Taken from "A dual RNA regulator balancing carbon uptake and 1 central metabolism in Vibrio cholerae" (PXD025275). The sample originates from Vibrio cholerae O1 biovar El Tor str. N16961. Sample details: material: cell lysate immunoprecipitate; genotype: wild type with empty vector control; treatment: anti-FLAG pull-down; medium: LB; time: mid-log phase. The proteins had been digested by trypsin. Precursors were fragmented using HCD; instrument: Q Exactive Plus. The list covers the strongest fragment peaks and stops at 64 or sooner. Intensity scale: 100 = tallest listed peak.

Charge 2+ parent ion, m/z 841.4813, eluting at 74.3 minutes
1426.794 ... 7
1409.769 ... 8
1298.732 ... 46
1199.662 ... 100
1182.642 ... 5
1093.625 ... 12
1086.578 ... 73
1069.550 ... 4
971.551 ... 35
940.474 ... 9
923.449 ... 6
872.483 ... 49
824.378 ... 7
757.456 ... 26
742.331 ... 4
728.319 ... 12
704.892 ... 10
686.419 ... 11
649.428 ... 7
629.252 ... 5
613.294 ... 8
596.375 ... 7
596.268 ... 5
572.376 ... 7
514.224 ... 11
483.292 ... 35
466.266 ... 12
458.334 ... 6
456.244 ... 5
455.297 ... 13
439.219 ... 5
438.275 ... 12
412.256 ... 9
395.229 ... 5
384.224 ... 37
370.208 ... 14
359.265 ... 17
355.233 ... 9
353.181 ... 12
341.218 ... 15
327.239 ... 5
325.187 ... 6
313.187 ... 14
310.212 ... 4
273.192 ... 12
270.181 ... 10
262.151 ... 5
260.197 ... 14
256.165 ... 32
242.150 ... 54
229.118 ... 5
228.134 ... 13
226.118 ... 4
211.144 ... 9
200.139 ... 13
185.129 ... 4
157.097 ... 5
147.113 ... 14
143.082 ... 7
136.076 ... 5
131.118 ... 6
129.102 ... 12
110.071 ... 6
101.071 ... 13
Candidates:
1) AAIQVLDVDANNVVLK - 99%
PTMs: none
Elemental formula: C74H128N20O24
Calculated monoisotopic mass: 1680.9410 Da
Share of listed intensity explained: 77%
Protein match: Ribosomal RNA large subunit methyltransferase K/L (rlmL, Q9KRZ5)
Residues: 470-485
Organism: Vibrio cholerae
Fragment ions:
1426.794 ... 7 <y13>
1409.769 ... 8 <y13-NH3>
1298.732 ... 46 <y12>
1199.662 ... 100 <y11>
1182.642 ... 5 <y11-NH3>
1093.625 ... 12 <?>
1086.578 ... 73 <y10>
1069.550 ... 4 <y10-NH3>
971.551 ... 35 <y9>
940.474 ... 9 <?>
923.449 ... 6 <?>
872.483 ... 49 <y8>
824.378 ... 7 <?>
757.456 ... 26 <y7>
742.331 ... 4 <?>
728.319 ... 12 <?>
704.892 ... 10 <y13-H2O^2+>
686.419 ... 11 <y6>
649.428 ... 7 <?>
629.252 ... 5 <?>
613.294 ... 8 <?>
596.375 ... 7 <b6>
596.268 ... 5 <?>
572.376 ... 7 <y5>
514.224 ... 11 <?>
483.292 ... 35 <b5>
466.266 ... 12 <b5-NH3>
458.334 ... 6 <y4>
456.244 ... 5 <int. QVLD>
455.297 ... 13 <a5>
439.219 ... 5 <?>
438.275 ... 12 <?>
412.256 ... 9 <int. AIQV>
395.229 ... 5 <?>
384.224 ... 37 <b4>
370.208 ... 14 <?>
359.265 ... 17 <y3>
355.233 ... 9 <?>
353.181 ... 12 <?>
341.218 ... 15 <int. IQV>
327.239 ... 5 <?>
325.187 ... 6 <?>
313.187 ... 14 <int. AIQ>
310.212 ... 4 <?>
273.192 ... 12 <?>
270.181 ... 10 <?>
262.151 ... 5 <?>
260.197 ... 14 <y2>
256.165 ... 32 <b3>
242.150 ... 54 <int. IQ>
229.118 ... 5 <int. LD>
228.134 ... 13 <int. QV>
226.118 ... 4 <?>
211.144 ... 9 <?>
200.139 ... 13 <int. QV-CO>
185.129 ... 4 <int. AI>
157.097 ... 5 <?>
147.113 ... 14 <y1>
143.082 ... 7 <b2>
136.076 ... 5 <?>
131.118 ... 6 <?>
129.102 ... 12 <y1-H2O>
110.071 ... 6 <?>
101.071 ... 13 <Imm-Q>